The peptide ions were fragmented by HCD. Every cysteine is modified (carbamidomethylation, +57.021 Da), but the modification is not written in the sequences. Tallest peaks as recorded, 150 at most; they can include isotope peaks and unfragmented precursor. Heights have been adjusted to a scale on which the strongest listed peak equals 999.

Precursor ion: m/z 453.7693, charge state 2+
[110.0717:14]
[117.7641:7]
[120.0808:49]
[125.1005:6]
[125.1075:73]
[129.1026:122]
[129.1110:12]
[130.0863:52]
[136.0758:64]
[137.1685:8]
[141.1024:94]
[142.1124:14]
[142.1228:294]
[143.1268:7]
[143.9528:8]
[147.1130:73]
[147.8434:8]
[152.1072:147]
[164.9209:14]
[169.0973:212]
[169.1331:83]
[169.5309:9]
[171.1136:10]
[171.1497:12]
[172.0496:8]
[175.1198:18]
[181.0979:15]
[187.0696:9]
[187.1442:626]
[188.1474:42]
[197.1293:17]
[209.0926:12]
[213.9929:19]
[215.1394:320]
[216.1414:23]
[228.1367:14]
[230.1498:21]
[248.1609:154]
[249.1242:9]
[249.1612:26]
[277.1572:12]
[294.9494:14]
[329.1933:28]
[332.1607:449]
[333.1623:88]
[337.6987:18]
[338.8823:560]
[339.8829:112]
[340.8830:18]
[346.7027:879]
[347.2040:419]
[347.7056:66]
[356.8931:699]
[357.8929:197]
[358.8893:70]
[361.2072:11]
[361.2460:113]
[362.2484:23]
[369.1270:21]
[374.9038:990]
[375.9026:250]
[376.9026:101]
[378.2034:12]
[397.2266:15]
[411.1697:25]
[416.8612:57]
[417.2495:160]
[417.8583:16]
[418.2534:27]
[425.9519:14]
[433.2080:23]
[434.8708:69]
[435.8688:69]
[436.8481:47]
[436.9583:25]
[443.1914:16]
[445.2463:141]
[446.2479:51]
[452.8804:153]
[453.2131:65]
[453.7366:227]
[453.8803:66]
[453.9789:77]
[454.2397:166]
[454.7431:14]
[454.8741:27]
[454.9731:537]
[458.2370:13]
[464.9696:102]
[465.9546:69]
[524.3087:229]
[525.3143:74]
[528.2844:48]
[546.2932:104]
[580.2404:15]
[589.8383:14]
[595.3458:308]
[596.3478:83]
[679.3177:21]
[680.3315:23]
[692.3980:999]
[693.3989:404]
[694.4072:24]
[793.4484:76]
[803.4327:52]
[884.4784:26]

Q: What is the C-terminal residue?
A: The residue is lysine (K).

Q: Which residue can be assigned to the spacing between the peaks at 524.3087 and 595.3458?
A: It works out to 71.0371, which fits alanine (A) (residue mass 71.0371).

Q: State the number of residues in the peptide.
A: The peptide has 8 residues.

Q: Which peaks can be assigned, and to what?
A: y1-H2O 129.1026, y1-NH3 130.0863, imm. Y 136.0758, int PA-CO 141.1024, y1 147.1130, int PA 169.0973, a2 187.1442, a2 iso1 188.1474, b2-H2O 197.1293, b2 215.1394, b2 iso1 216.1414, y2-H2O 230.1498, y2 248.1609, int YI-CO 249.1612, int YI 277.1572, int PAY 332.1607, int PAY iso1 333.1623, y6-H2O²⁺ 337.6987, y6²⁺ 346.7027, y6²⁺ iso1 347.2040, y6²⁺ iso2 347.7056, y3 361.2460, y3 iso1 362.2484, int YIT 378.2034, y7²⁺ 397.2266, int TPAY 433.2080, int PAYI 445.2463, int PAYI iso1 446.2479, y4 524.3087, y4 iso1 525.3143, b5-H2O 528.2844, b5 546.2932, y5 595.3458, y5 iso1 596.3478, y6 692.3980, y6 iso1 693.3989, y6 iso2 694.4072, y7 793.4484

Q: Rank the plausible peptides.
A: LTPAYITK
ID confidence: 99%

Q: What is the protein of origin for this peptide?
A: Sentrin-specific protease 8 (SENP8, Q96LD8), residues 190 to 197.

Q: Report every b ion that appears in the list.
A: b2 and b5.